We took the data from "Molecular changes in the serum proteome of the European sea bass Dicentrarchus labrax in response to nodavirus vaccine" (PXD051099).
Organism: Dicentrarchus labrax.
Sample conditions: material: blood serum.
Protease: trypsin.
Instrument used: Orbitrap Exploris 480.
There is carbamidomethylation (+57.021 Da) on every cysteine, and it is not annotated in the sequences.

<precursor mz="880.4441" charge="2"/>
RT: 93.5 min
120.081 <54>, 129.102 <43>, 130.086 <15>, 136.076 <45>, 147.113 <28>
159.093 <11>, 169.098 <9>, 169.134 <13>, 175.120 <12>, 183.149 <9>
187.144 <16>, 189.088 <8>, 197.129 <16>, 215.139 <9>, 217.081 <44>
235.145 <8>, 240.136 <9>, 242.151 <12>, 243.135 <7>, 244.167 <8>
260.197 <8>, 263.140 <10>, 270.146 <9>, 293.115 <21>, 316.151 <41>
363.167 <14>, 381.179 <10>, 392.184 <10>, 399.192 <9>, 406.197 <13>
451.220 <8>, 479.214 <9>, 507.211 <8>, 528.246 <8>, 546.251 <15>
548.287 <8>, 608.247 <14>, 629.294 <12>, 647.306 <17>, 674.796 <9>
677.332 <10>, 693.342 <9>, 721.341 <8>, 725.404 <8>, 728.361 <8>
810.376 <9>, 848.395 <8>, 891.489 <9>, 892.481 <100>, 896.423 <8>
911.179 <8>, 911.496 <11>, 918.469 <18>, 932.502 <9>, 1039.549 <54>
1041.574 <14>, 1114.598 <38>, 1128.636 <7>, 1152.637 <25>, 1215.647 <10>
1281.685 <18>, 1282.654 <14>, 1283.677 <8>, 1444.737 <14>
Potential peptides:
1. TDVYELFPATFQ[Deamidated]TVK (0.90)
Calculated monoisotopic mass: 1758.8716 Da; Precursor mass error: +1.2 ppm; Matched intensity: 62%; Cleavages seen: 7 of 14; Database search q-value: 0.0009; Source protein: Hephaestin (cp, A0A8C4EHH6); Location: 1024-1038; Order not fixed by the main ion series: T1-D2, P8-V14
Fragment assignments:
120.081,immonium F
129.102,y1-H2O
130.086,y1-NH3
136.076,immonium Y
147.113,y1
169.098,internal PA
189.088,a2
215.139,internal EL-CO
217.081,b2
235.145,internal VY-CO
243.135,internal EL
263.140,internal VY
270.146,internal PAT
293.115,internal YE
316.151,b3
392.184,internal VYE
406.197,internal YEL
451.220,a4
479.214,b4
507.211,internal DVYE
608.247,b5
647.306,internal PATFQ[Deamidated]T
693.342,a6
721.341,b6
892.481,y8
1039.549,y9
1152.637,y10
1281.685,y11
1444.737,y12